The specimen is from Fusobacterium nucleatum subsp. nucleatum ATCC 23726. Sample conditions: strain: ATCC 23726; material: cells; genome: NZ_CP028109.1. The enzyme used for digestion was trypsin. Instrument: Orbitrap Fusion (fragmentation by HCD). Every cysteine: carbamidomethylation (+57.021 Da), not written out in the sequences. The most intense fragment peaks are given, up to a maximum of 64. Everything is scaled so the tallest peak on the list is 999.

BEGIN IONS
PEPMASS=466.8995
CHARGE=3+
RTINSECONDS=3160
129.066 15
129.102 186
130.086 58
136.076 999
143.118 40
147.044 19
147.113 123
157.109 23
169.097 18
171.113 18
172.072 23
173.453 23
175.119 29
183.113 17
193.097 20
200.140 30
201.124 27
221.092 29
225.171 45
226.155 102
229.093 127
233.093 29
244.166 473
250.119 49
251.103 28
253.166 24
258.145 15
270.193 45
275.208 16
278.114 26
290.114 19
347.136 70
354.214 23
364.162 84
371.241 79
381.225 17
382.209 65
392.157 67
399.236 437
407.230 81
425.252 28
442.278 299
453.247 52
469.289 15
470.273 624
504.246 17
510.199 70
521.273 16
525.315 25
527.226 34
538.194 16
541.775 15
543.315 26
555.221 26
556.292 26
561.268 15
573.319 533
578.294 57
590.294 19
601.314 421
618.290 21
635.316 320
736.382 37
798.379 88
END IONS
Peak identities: 136.08 Imm-Y; 470.27 b4; 573.32 a5; 244.17 y2; 399.24 b3; 601.31 b5; 635.32 y6; 442.28 a4; 129.10 y1-18; 229.09 GGN internal; 147.11 y1; 226.16 y2-18; 798.38 y7; 407.23 y3; 371.24 a3; 392.16 YGGN internal; 382.21 b3-17; 130.09 y1-17; 578.29 y5; 453.25 b4-17; 250.12 NY-28 internal; 270.19 b2; 221.09 YG internal; 278.11 NY internal; 253.17 b2-17; 172.07 GN internal; 618.29 y6-17; 193.10 YG-28 internal; 381.23 b3-18; 504.25 y4-17; 521.27 y4; 561.27 y5-17
Peptide candidates:
1. RLEAMYGGNYPK, very strong, 99%
Modifications: none; Monoisotopic mass: 1397.6762 Da; Precursor mass error: +0.4 ppm; Intensity explained: 86%; Cleavages seen: 10 of 11; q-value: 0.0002; Order not shown by the fragments: R1-L2